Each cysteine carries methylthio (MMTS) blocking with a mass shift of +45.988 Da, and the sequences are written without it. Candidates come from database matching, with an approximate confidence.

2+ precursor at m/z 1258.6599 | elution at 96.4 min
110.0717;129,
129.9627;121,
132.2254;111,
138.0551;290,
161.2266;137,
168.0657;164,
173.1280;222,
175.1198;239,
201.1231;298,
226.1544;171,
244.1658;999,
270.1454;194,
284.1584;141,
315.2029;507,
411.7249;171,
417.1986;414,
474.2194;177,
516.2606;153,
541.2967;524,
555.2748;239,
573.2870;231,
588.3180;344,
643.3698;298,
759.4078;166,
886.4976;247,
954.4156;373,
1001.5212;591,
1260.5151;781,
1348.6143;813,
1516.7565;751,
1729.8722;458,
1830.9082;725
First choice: VSTEVGITNVDLSTVDKDQSIAPK
Conf.: 90%
Intensity explained: 58%
Bonds covered: 11 of 23
Observed mass: 2515.305 Da
Peak identities:
internal LS-CO	173.1280
internal LS	201.1231
y(2)-H2O	226.1544
y(2)	244.1658
b(3)-H2O	270.1454
y(3)	315.2029
b(4)	417.1986
b(5)	516.2606
b(6)-H2O	555.2748
b(6)	573.2870
y(6)	643.3698
y(8)	886.4976
y(9)	1001.5212
y(14)	1516.7565
y(16)	1729.8722
y(17)	1830.9082

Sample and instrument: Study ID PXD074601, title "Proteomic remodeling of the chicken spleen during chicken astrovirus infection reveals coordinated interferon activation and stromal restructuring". Sample from Gallus gallus. For digestion, trypsin was used. The data come from Q Exactive.